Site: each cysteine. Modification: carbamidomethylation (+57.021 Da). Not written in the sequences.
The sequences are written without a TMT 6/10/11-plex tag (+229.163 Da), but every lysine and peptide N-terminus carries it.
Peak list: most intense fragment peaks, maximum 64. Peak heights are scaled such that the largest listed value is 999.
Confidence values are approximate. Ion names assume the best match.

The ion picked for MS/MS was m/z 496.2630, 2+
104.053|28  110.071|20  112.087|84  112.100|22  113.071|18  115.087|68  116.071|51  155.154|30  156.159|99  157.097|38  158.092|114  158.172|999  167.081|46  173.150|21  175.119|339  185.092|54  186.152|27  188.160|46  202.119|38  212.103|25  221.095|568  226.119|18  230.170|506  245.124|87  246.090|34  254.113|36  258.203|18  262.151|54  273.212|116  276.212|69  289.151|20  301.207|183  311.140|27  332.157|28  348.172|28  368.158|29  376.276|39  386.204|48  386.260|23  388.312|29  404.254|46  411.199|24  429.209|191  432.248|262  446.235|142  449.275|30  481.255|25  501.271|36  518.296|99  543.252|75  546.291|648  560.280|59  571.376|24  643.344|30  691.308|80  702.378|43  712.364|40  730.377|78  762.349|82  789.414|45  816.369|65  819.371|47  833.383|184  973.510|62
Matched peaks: y1 175.119 | y2 262.151 | y4 446.235 | y5 560.280 | b1 301.207 | b2 432.248 | b3 546.291 | b4 643.344 | b5 730.377 | y1-NH3 158.092 | y2-NH3 245.124 | y3-NH3 332.157 | y4-NH3 429.209 | y5-NH3 543.252 | b5-H2O 712.364 | a1 273.212 | a2 404.254 | a3 518.296 | a5 702.378 | int(PS-CO) 157.097 | int(PS-H2O) 167.081 | int(PS) 185.092 | int(NP) 212.103 | int(MN) 246.090 | immonium M 104.053 | immonium R-NH3 112.087 | intact tag 230.170
Best hit: AMNPSSR (confident)
Modified residues: only the fixed ones; Formula: C37[13C]4H71N12[15N]O13S; Bond coverage: 6 of 6; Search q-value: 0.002; Source protein: Eukaryotic translation initiation factor 3 subunit J (EIF3J, O75822); Protein's organism: Homo sapiens; Residues the ladder does not order: none

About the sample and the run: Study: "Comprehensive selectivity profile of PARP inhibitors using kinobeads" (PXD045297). In terms of species, the sample is from Homo sapiens. Experimental condition: material: lysate mix of HEK293, K-562, HepG2 cells and placenta; method: kinobeads pull-down, TMT labelled. Proteolysis was carried out with trypsin.